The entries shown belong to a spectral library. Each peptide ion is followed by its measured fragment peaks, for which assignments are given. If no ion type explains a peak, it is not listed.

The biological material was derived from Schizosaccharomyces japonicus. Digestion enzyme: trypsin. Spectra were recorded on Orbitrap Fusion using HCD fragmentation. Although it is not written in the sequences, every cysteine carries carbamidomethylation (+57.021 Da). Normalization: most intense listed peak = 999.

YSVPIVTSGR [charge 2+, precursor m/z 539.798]
183.15	28	int PI-CO
211.15	33	int PI
223.11	26	a2
233.09	76	b2-H2O
251.10	67	b2
332.16	94	b3-H2O
365.22	250	y7 2+
414.75	35	y8 2+
420.22	59	y4
519.29	198	y5
632.37	107	y6
729.42	999	y7
P(correct): 99%

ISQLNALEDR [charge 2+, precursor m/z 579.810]
101.07	101	Imm-Q
175.12	161	y1
183.11	72	b2-H2O
216.10	100	int SQ
311.17	170	b3-H2O
329.18	172	b3
419.19	208	y3
470.75	225	y8-H2O 2+
532.27	330	y4
603.31	361	y5
700.33	102	y6-NH3
717.35	999	y6
830.44	774	y7
941.47	162	y8-NH3
958.49	350	y8
1045.53	518	y9
P(correct): 99%